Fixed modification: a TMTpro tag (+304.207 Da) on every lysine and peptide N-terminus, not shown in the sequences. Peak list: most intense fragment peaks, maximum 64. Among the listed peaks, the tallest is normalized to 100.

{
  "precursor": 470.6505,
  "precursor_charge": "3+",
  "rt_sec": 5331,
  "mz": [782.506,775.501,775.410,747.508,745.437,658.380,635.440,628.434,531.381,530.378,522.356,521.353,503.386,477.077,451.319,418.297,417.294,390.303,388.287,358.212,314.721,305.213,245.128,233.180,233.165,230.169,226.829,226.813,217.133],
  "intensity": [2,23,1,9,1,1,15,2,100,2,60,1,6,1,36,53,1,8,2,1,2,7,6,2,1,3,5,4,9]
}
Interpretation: LIPFLAK
Assignment confidence: 99%
Next best: -
Modifications: only the fixed ones
Molecular formula: C57[13C]14H118N10[15N]4O14
Calculated mass: 1408.9303 Da
Error: -0.4 ppm
Matched intensity: 93%
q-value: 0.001
Taxon: Bdellovibrio bacteriovorus
Precursor neutral mass: 1408.930 Da
Identified fragments: 451.319 is y1, 522.356 is y2, 635.440 is y3, 782.506 is y4, 418.297 is b1, 531.381 is b2, 628.434 is b3, 775.501 is b4, 390.303 is a1, 503.386 is a2, 747.508 is a4, 217.133 is internal PF-CO, 245.128 is internal PF, 358.212 is internal IPF, 305.213 is intact tag

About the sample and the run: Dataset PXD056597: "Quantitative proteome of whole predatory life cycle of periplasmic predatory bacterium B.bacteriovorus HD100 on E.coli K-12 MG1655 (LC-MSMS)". Sampled organism(s): Bdellovibrio bacteriovorus HD100. Experimental condition: strain: HD100 and K-12 MG1655; material: cell pellet; genotype: wild type; medium: Ca/HEPES buffer. Peptides were generated by digestion with trypsin. These spectra were measured on Orbitrap Fusion Lumos.